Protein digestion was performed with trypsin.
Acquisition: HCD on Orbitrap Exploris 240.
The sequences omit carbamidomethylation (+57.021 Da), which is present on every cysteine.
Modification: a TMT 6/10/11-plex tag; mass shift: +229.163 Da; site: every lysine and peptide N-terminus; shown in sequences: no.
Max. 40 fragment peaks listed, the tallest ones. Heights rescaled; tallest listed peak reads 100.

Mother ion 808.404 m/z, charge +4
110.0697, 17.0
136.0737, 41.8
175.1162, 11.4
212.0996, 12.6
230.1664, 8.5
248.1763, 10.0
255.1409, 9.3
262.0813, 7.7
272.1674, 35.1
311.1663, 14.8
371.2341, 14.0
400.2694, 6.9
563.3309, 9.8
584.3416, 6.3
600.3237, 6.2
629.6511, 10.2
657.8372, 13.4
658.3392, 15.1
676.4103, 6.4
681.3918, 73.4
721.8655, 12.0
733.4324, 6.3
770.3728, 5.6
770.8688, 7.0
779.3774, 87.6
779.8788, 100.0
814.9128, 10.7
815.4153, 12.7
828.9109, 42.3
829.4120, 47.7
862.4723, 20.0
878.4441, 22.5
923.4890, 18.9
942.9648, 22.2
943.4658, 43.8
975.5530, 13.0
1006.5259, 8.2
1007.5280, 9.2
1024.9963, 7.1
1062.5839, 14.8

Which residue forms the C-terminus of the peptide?
The residue is arginine (R).

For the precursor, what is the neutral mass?
Taking the proton mass 1.00728 off the m/z and then multiplying by 4 gives 3229.587 Da.

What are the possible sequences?
AVYLGELSHDQDVVEYIM[Oxidation]NQPNVVPR [secure]

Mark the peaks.
110.07 = immonium H | 136.07 = immonium Y | 175.12 = y1 | 212.10 = internal PN | 230.17 = whole tag | 255.14 = y2-NH3 | 262.08 = internal M[Oxidation]N | 272.17 = y2 | 311.17 = internal PNV | 371.23 = y3 | 400.27 = b2 | 563.33 = b3 | 584.34 = y5 | 600.32 = b9^2 | 657.84 = b10^2 | 658.34 = b10^2 iso1 | 676.41 = b4 | 681.39 = y6 | 721.87 = b11^2 | 733.43 = b5 | 770.37 = b12-H2O^2 | 770.87 = b12-NH3^2 | 779.38 = b12^2 | 779.88 = b12^2 iso1 | 828.91 = b13^2 | 829.41 = b13^2 iso1 | 862.47 = b6 | 878.44 = b14^2 | 923.49 = y8 | 942.96 = b15^2 | 943.47 = b15^2 iso1 | 975.55 = b7 | 1006.53 = y9-CH4SO | 1007.53 = y9-CH4SO iso1 | 1062.58 = b8

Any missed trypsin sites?
No site was missed.